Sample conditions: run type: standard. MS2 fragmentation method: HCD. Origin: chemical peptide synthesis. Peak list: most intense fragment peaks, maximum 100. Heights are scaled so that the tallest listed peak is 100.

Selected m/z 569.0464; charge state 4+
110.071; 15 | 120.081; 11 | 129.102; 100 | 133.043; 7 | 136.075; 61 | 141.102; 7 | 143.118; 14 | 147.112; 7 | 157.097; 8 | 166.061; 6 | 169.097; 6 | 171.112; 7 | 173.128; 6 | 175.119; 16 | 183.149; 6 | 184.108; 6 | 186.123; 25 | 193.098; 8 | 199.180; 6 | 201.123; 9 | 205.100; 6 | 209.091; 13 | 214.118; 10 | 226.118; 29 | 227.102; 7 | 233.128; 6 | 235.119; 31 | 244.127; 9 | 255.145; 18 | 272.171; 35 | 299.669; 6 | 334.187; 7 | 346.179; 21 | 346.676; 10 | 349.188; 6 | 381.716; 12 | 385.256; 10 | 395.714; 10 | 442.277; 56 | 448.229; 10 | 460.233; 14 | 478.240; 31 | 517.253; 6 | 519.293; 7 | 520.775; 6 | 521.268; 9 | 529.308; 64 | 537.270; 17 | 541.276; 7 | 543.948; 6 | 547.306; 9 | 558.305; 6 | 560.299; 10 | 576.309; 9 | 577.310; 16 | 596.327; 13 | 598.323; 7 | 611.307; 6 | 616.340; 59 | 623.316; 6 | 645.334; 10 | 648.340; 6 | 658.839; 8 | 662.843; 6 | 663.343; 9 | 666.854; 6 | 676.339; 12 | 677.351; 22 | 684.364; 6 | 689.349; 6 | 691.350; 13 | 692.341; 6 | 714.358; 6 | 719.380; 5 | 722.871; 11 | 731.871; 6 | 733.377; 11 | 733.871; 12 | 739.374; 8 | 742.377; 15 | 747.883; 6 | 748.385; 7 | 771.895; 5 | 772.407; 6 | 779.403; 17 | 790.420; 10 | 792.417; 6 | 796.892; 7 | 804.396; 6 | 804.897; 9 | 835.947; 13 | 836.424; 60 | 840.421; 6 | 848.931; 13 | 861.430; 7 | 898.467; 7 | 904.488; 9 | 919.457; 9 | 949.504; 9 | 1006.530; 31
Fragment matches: imm H (110.071) | imm Y (136.075) | int GI-CO (143.118) | int GI (171.112) | y1 (175.119) | int GK (186.123) | int VN (214.118) | b2-H2O (226.118) | b2-NH3 (227.102) | int PH (235.119) | b2 (244.127) | y2-NH3 (255.145) | y2 (272.171) | y6-H2O++ (299.669) | int PHV (334.187) | b6++ (346.179) | int YGK (349.188) | y3 (385.256) | b7++ (395.714) | y4 (442.277) | int PHVN (448.229) | b8++ (460.233) | b4 (478.240) | y5 (529.308) | b5 (577.310) | y12++ (596.327) | y6-H2O (598.323) | b17+++ (611.307) | y6 (616.340) | b12++ (662.843) | b12++ isotope (663.343) | int PHVNVE (676.339) | y19+++ (677.351) | b6 (691.350) | b13++ (719.380) | y14-H2O++ (733.377) | y14-NH3++ (733.871) | b14-NH3++ (739.374) | y14++ (742.377) | b14++ (747.883) | b14++ isotope (748.385) | b7-H2O (772.407) | y7 (779.403) | b7 (790.420) | y8 (836.424) | y16-NH3++ (840.421) | y16++ (848.931) | y17++ (898.467) | b8 (919.457) | y9 (949.504) | y10 (1006.530)
Best match: DKPHVNVEYGKGIGYSSGLPR, probability 98%
Formula: C101H157N29O31; Calculated mass: 2272.1600 Da; Error: -1.6 ppm; Bonds covered: 17 of 20; Precursor neutral mass: 2272.156 Da; Order taken from the database: D1-K2, P3-H4, G10-K11